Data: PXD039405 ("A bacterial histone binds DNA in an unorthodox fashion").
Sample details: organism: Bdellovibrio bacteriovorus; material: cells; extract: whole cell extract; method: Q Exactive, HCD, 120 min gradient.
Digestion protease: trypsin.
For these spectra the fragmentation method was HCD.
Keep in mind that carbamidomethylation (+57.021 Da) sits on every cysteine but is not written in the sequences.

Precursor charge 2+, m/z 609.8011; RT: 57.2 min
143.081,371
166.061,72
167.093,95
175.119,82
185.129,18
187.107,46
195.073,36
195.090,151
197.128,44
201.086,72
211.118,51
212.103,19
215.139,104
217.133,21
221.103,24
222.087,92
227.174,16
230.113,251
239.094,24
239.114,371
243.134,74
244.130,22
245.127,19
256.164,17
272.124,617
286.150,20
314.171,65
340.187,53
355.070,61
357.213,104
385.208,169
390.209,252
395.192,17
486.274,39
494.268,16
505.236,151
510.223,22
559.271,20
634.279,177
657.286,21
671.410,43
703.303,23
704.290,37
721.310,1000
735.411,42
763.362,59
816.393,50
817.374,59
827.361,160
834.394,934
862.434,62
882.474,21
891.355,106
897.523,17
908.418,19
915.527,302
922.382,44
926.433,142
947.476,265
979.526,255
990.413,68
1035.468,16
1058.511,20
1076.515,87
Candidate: AAEILSEDSQR (99%)
Modifications: none
Matched intensity: 61%
Bonds covered: 8 of 10
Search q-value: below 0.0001
Protein: Uncharacterized protein (Bd2738, Q6MJN4)
Location: 294-304
Organism: Bdellovibrio bacteriovorus
Precursor neutral mass: 1217.588 Da
Assigned peaks: 721.31 y_6, 834.39 y_7, 272.12 b_3, 143.08 b_2, 947.48 y_8, 390.21 y_3, 634.28 y_5, 385.21 b_4, 505.24 y_4, 357.21 a_4, 215.14 int EI-CO, 1076.52 y_9, 175.12 y_1, 243.13 int EI, 201.09 int AE, 314.17 int AEI, 817.37 y_7-NH3, 704.29 y_6-NH3, 703.30 y_6-H2O, 244.13 a_3, 286.15 y_2-NH3, 1058.51 y_9-H2O, 227.17 int IL